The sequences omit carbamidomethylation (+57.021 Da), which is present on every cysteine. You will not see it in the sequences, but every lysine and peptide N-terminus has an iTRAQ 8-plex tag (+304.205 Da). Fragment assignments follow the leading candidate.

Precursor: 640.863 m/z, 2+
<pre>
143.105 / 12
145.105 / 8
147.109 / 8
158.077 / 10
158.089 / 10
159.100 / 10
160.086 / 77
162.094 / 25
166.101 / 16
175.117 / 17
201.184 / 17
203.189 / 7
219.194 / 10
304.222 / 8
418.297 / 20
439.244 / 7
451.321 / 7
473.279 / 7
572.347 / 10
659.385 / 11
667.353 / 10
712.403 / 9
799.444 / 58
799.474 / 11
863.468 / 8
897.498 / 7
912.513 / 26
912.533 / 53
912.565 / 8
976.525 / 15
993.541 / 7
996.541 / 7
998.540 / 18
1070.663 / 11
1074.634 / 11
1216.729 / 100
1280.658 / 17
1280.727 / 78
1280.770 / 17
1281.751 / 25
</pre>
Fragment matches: y1 = 175.117, y4 = 473.279, y5 = 572.347, y6 = 659.385, b1 = 418.297, b7 = 993.541, y8-CH4SO = 799.444, b7-NH3 = 976.525, prec = 1280.727
Shortlist:
1. IGM(ox)SVNALR	0.90
Formula: C47[13C]7H97N16[15N]O16S
Monoisotopic mass: 1279.7225 Da
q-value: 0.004
Residues the ladder does not order: G2-M3, N6-A7

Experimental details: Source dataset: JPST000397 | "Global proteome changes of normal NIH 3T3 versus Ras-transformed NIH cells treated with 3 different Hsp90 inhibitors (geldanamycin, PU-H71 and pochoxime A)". Sampled organism(s): Mus musculus. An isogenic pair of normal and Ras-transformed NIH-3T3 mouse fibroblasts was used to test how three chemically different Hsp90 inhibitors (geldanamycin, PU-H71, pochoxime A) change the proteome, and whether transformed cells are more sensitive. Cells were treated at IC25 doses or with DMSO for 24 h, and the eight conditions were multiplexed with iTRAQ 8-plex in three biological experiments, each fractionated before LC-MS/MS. The digest was prepared with trypsin. Acquisition was done on TripleTOF 5600.